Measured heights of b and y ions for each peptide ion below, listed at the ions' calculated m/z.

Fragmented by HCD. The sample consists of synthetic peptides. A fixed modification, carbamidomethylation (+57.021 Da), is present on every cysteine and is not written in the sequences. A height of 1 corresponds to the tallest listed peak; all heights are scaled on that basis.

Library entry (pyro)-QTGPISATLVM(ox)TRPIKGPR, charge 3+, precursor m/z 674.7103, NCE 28
367.1612(0.090) = b4
480.2453(0.100) = b5
536.3082(0.030) = y9 2+
567.2773(0.060) = b6
585.8424(0.060) = y10 2+
642.3845(0.070) = y11 2+
667.4250(0.010) = y6
692.9083(0.260) = y12 2+
728.4269(0.390) = y13 2+
771.9429(1.000) = y14 2+
828.4849(0.050) = y15 2+

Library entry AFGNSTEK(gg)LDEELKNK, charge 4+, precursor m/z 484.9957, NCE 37
147.1128(0.480) = y1
219.1128(0.260) = b2
261.1557(1.000) = y2
389.2507(0.570) = y3
494.7691(0.150) = y8 2+
502.3347(0.450) = y4
615.8381(0.200) = y9 2+
631.3774(0.320) = y5
730.8832(0.140) = y11 2+
760.4199(0.440) = y6
774.3992(0.190) = y12 2+
875.4469(0.820) = y7
988.5309(0.550) = y8
1230.6688(0.130) = y9

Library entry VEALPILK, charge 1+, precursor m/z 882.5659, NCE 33
147.1128(0.040) = y1
229.1183(0.190) = b2
260.1969(0.250) = y2
300.1554(0.530) = b3
373.2809(0.030) = y3
413.2395(0.110) = b4
470.3337(1.000) = y4
510.2922(0.150) = b5
583.4178(0.070) = y5
623.3763(0.110) = b6
654.4549(0.070) = y6
736.4603(0.020) = b7